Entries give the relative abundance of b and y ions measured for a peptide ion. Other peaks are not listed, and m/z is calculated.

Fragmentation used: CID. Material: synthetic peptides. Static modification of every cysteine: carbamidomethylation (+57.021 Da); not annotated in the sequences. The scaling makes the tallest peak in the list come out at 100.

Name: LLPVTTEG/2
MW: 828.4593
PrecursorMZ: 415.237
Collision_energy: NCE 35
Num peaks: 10
205.082 17 y2
227.175 57 b2
306.130 15 y3
324.228 6 b3
423.297 2 b4
524.344 4 b5
603.298 100 y6
625.392 30 b6
716.383 2 y7
754.435 5 b7

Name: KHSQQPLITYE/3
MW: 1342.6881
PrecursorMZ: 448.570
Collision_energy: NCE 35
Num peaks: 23
148.060 14 y1
177.100 1 b3^2
241.130 1 b4^2
266.161 1 b2
305.159 1 b5^2
311.124 10 y2
353.193 1 b3
410.227 1 b7^2
412.171 3 y3
466.769 8 b8^2
481.252 1 b4
517.293 35 b9^2
525.255 1 y4
598.825 100 b10^2
608.304 1 y10^2
609.310 1 b5
638.340 1 y5
706.363 1 b6
735.392 1 y6
819.447 1 b7
863.451 1 y7
932.531 1 b8
1033.579 1 b9

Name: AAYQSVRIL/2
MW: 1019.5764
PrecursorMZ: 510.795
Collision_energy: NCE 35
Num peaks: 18
245.186 21 y2
306.145 14 b3
358.227 3 y6^2
388.706 39 b7^2
401.287 40 y3
434.203 17 b4
439.758 100 y7^2
445.248 44 b8^2
475.277 6 y8^2
500.355 21 y4
521.235 7 b5
587.388 54 y5
620.304 12 b6
715.446 28 y6
776.405 51 b7
878.509 8 y7
889.489 23 b8
949.547 1 y8

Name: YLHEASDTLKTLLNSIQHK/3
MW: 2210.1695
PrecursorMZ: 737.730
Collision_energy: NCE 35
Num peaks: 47
263.161 1 y4^2
272.132 2 b4^2
277.155 3 b2
284.172 3 y2
351.166 1 b6^2
408.680 2 b7^2
412.230 4 y3
414.214 13 b3
420.240 1 y7^2
459.204 2 b8^2
476.782 4 y8^2
525.314 5 y4
527.306 8 y9^2
543.256 10 b4
579.793 6 b10^2
591.354 8 y10^2
612.346 8 y5
614.293 11 b5
630.317 12 b11^2
647.896 12 y11^2
698.420 20 y12^2
701.325 23 b6
726.389 56 y6
755.933 6 y13^2
799.449 22 y14^2
800.422 6 b14^2
816.352 13 b7
834.968 32 y15^2
839.473 20 y7
843.938 6 b15^2
899.489 100 y16^2
917.400 7 b8
952.557 12 y8
964.510 12 b17^2
968.018 33 y17^2
1024.560 3 y18^2
1030.484 10 b9
1033.039 13 b18^2
1053.605 18 y9
1158.579 3 b10
1181.700 3 y10
1259.627 1 b11
1294.784 1 y11
1372.711 1 b12
1395.832 1 y12
1510.859 1 y13
1597.891 1 y14